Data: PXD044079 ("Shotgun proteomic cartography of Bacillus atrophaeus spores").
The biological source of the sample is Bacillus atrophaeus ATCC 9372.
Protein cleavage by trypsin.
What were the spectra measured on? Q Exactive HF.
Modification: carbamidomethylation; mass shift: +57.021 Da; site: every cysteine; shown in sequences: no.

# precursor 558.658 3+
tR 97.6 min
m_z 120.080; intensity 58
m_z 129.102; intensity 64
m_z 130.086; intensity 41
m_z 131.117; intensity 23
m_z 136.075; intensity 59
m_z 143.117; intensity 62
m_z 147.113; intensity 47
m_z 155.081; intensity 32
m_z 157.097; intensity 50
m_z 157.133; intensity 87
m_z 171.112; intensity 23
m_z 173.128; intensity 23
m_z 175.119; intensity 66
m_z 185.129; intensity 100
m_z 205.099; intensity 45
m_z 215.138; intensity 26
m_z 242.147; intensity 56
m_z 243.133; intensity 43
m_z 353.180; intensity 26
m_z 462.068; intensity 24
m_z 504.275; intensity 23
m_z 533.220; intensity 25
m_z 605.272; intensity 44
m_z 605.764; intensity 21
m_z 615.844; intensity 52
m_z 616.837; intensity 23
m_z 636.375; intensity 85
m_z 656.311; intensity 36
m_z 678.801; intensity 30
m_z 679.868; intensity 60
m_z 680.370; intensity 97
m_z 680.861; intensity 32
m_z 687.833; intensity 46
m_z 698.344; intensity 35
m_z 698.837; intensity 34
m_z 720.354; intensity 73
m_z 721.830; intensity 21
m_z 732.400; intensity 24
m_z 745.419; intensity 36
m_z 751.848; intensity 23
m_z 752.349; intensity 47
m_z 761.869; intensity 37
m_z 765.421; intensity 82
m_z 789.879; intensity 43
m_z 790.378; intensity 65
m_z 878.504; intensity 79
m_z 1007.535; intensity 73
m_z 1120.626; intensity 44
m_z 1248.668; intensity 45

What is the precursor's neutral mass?
The calculation (m/z − 1.00728) × 3 returns 1672.952 Da.

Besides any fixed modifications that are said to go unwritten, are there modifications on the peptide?
The answer is no.

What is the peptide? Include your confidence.
LALQQLELEGYIKR, very strong

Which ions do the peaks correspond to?
136.075 → immonium Y
157.133 → a2+
175.119 → y1+
185.129 → b2+
215.138 → internal-LE-CO
242.147 → internal-LQ
243.133 → internal-LE
504.275 → y8++
615.844 → y10-H2O++
636.375 → y5+
679.868 → y11-H2O++
680.370 → y11-NH3++
745.419 → y12++
765.421 → y6+
878.504 → y7+
1007.535 → y8+
1120.626 → y9+
1248.668 → y10+

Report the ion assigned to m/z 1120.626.
The ion y9+ gives the peak at m/z 1120.626; it corresponds to the last 9 residues (LELEGYIKR), charge 1+.

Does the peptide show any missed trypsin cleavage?
Yes: after K13 (1 in all).